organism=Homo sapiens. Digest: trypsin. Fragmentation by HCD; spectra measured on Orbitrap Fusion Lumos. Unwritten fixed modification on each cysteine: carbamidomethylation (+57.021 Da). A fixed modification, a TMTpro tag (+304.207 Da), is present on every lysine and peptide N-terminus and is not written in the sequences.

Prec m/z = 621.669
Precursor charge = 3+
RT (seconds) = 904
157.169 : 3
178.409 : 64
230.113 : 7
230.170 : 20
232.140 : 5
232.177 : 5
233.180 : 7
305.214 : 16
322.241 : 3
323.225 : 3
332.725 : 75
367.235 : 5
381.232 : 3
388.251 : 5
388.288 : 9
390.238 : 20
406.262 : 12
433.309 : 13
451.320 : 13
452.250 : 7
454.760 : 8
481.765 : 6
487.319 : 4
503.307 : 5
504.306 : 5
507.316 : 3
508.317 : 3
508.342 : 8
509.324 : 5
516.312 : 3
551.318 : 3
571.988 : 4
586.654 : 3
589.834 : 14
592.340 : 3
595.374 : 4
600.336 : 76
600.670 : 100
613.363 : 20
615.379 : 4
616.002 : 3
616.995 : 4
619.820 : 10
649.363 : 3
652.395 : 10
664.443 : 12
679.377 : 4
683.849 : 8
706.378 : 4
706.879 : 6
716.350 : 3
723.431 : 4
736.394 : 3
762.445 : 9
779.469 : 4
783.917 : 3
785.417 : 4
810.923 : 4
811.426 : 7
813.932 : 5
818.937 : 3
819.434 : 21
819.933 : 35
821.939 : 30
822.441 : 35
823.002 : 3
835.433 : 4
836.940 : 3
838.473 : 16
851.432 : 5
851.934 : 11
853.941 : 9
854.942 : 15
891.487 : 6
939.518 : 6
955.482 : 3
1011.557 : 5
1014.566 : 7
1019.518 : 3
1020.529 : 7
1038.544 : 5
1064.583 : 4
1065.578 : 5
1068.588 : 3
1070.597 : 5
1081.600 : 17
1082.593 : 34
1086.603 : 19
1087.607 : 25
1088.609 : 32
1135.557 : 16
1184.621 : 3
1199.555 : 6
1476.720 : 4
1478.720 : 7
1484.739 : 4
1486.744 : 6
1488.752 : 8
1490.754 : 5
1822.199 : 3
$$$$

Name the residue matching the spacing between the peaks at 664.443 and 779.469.
Gap of 115.026 observed, consistent with residue mass 115.027 for asparagine (N) with deamidation.

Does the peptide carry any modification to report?
Yes, oxidation on M1 and deamidation on N7.

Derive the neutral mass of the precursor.
(m/z − 1.00728) × 3 = 1861.985 Da.

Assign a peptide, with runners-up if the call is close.
M[Oxidation]VQFEEN[Deamidated]GRK, firm

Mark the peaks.
y1 451.320 | y3 664.443 | y3++ 332.725 | y4 779.469 | y4++ 390.238 | y5++ 454.760 | y7 1184.621 | y9++ 706.378 | b1 452.250 | b2 551.318 | b3 679.377 | b5 955.482 | b7 1199.555 | y1-H2O 433.309 | y4-NH3 762.445 | y5-NH3 891.487 | y6-NH3 1020.529 | b2-CH4SO 487.319 | b3-CH4SO 615.379 | b7-CH4SO 1135.557 | parent-CH4SO+++ 600.336 | cleaved tag 305.214 | parent-CH4SO+++ 13C 600.670 | y9++ 13C 706.879